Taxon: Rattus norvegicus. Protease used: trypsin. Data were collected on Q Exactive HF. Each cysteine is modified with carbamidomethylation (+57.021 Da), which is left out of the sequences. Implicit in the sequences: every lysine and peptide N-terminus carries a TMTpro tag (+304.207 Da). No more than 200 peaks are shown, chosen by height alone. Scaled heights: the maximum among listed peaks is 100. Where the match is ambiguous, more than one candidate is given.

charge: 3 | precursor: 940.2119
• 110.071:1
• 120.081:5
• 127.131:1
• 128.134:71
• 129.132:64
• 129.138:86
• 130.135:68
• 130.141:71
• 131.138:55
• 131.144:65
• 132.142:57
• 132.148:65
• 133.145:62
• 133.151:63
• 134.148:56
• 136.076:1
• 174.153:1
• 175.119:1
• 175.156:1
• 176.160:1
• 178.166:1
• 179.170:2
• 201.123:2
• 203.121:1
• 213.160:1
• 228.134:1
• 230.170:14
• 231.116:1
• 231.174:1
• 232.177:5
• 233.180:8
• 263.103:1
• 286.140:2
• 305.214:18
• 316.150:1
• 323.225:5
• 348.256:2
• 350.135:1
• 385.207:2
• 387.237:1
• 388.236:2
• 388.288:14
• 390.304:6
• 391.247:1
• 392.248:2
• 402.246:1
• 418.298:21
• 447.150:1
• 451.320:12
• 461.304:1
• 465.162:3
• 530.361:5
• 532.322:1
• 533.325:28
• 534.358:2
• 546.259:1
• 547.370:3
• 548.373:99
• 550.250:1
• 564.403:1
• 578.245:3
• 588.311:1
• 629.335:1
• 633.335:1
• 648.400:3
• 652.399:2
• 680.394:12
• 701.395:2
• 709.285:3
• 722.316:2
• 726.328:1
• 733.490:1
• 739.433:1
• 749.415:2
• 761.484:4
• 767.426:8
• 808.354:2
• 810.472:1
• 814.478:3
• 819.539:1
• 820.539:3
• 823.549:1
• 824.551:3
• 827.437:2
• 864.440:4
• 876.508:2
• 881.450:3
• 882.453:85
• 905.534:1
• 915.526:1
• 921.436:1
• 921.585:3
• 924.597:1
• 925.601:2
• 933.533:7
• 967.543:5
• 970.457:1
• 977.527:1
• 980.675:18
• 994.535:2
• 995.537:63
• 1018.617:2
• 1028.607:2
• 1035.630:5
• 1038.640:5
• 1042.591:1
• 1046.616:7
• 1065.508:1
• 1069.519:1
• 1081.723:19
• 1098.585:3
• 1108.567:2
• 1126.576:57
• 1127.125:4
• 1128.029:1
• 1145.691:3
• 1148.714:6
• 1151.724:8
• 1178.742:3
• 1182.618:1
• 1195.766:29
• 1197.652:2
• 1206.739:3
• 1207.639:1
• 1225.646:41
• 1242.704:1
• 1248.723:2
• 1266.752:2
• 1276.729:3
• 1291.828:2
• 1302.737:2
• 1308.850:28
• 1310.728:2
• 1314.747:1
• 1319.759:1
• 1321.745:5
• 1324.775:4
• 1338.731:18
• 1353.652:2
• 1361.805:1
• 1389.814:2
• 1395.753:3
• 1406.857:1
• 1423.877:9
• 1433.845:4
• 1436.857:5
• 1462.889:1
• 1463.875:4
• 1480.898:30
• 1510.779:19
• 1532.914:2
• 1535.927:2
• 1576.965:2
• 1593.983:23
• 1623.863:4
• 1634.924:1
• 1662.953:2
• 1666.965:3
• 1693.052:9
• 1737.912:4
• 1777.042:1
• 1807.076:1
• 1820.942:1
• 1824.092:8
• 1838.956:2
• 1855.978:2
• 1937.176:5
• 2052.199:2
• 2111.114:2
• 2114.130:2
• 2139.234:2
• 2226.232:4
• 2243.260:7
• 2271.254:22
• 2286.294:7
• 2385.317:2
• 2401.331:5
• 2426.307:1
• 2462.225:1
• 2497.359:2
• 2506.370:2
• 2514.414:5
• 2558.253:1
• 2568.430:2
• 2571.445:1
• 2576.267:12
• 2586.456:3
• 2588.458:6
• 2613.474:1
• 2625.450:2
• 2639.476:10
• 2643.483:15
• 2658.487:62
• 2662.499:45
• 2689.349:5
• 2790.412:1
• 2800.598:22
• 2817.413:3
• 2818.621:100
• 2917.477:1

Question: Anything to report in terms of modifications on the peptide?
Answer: No, none to report.

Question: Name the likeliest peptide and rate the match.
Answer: IDFSDIMVLGDINTKPK (99%)

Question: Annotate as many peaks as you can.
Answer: imm(F) (120.081), reporter ion (127.131), reporter ion (128.134), reporter ion (129.132), reporter ion (129.138), reporter ion (130.135), reporter ion (130.141), reporter ion (131.138), reporter ion (131.144), reporter ion (132.142), reporter ion (132.148), reporter ion (133.145), reporter ion (133.151), reporter ion (134.148), int(MV-CO) (203.121), int(VL) (213.160), int(IN) (228.134), int(MV) (231.116), int(DF) (263.103), int(LGD) (286.140), cleaved tag (305.214), int(SDI) (316.150), int(DFS) (350.135), int(VLGD) (385.207), a1+ (390.304), b1+ (418.298), y1+ (451.320), int(DFSD) (465.162), y2-H2O+ (530.361), b2+ (533.325), int(TK) (534.358), y2+ (548.373), int(NTK) (648.400), a3+ (652.399), b3+ (680.394), a4+ (739.433), b4-H2O+ (749.415), int(INTK) (761.484), b4+ (767.426), b5-H2O+ (864.440), b5+ (882.453), a6+ (967.543), b6-H2O+ (977.527), y3+ (980.675), b6+ (995.537), y4+ (1081.723), a7+ (1098.585), b7-H2O+ (1108.567), b7+ (1126.576), b15-H2O++ (1127.125), y5-NH3+ (1178.742), y5+ (1195.766), a8+ (1197.652), b8-H2O+ (1207.639), b8+ (1225.646), y6-NH3+ (1291.828), y6+ (1308.850), a9+ (1310.728), b9+ (1338.731), b10+ (1395.753), y7-NH3+ (1406.857), y7+ (1423.877), y8-H2O+ (1462.889), y8-NH3+ (1463.875), y8+ (1480.898), b11+ (1510.779), y9-NH3+ (1576.965), y9+ (1593.983), b12+ (1623.863), y10+ (1693.052), b13+ (1737.912), y11-NH3+ (1807.076), b14-H2O+ (1820.942), y11+ (1824.092), b14+ (1838.956), y12+ (1937.176), y13+ (2052.199), y14+ (2139.234), a15+ (2243.260), b15+ (2271.254), y15+ (2286.294), y16+ (2401.331), prec+ (2818.621)

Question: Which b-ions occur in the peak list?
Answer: b1, b2, b3, b4, b5, b6, b7, b8, b9, b10, b11, b12, b13, b14 and b15.